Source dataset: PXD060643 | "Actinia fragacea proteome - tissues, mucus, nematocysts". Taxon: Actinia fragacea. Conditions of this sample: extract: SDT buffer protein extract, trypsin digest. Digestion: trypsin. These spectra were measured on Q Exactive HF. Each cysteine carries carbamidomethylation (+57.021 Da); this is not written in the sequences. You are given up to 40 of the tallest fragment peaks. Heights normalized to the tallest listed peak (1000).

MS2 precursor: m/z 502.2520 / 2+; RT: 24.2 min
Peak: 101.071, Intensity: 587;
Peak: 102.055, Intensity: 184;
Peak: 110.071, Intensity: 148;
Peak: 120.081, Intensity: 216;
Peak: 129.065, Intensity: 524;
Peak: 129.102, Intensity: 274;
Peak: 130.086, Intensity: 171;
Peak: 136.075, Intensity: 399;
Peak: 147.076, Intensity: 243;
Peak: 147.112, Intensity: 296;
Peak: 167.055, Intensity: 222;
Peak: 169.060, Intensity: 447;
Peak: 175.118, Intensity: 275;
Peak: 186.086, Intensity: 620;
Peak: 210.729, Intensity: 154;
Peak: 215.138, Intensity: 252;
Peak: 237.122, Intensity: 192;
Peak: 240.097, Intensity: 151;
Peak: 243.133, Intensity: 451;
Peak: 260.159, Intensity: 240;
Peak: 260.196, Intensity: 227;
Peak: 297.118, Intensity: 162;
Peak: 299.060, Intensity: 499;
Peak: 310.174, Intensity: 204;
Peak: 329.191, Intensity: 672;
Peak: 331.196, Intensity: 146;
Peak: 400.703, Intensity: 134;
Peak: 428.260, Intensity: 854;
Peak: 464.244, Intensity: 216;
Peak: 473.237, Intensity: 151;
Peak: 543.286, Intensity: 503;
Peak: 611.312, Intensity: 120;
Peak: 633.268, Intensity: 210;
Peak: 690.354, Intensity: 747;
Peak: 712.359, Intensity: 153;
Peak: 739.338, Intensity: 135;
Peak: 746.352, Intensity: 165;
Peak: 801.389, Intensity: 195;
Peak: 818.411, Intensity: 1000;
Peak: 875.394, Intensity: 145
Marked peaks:
818.411 → y7
428.260 → y4
690.354 → y6
329.191 → y3
186.086 → b2
101.071 → imm. Q
543.286 → y5
169.060 → b2-17
175.118 → y1
120.081 → imm. F
801.389 → y7-17
297.118 → b3-17
400.703 → y7-18^2
Best candidate: GQQFDVGPR
Estimated probability: 0.99
Mods: none
Chemical formula: C43H66N14O14
Theoretical neutral mass: 1002.4883 Da
Error: +1.1 ppm
Share of listed intensity explained: 51%
Cleavages seen: 6 of 8
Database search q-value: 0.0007
From protein: Mitogen-activated protein kinase (LOC116289672, A0A6P8H7T1)
Order taken from the database: G1-Q2, G7-P8